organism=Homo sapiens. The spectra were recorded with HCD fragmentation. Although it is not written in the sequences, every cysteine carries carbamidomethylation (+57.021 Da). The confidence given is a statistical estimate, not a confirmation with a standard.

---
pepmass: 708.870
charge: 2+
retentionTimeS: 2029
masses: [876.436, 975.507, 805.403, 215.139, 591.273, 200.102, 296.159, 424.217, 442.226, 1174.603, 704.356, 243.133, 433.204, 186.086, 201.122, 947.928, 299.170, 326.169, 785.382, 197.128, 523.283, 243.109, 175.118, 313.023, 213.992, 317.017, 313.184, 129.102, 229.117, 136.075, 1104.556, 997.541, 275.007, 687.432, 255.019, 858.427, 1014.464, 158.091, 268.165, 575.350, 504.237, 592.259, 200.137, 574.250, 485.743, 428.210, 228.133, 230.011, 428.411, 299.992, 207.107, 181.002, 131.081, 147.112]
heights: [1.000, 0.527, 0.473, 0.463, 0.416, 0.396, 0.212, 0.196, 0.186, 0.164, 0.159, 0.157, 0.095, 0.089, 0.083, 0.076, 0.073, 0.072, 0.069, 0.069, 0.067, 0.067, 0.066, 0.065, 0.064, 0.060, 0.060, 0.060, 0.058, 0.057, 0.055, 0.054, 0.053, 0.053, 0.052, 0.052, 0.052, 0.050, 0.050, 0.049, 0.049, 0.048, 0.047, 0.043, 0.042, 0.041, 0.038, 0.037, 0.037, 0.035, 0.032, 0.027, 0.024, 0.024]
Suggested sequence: EIAQVATISANGDK
Assignment confidence: very high, 99%
Monoisotopic mass: 1415.7256 Da
Explained intensity: 79%
Cleavages seen: 9 of 13
Protein match: 60 kDa heat shock protein, mitochondrial (HSPD1, P10809)
Protein positions: 167-180
Protein's organism: Homo sapiens
Peak labels: 129.102 -> y1-H2O, 147.112 -> y1, 158.091 -> int. AN-CO, 186.086 -> int. AN, 200.102 -> int. AQ, 200.137 -> int. QV-CO, 201.122 -> int. IS, 215.139 -> a2, 228.133 -> int. QV, 243.109 -> int. ANG, 243.133 -> b2, 296.159 -> b3-H2O, 299.170 -> int. AQV, 313.184 -> int. IAQ, 424.217 -> b4-H2O, 433.204 -> y4, 442.226 -> b4, 504.237 -> y5, 523.283 -> b5-H2O, 574.250 -> y6-NH3, 591.273 -> y6, 704.356 -> y7, 805.403 -> y8, 858.427 -> y9-H2O, 876.436 -> y9, 975.507 -> y10, 1174.603 -> y12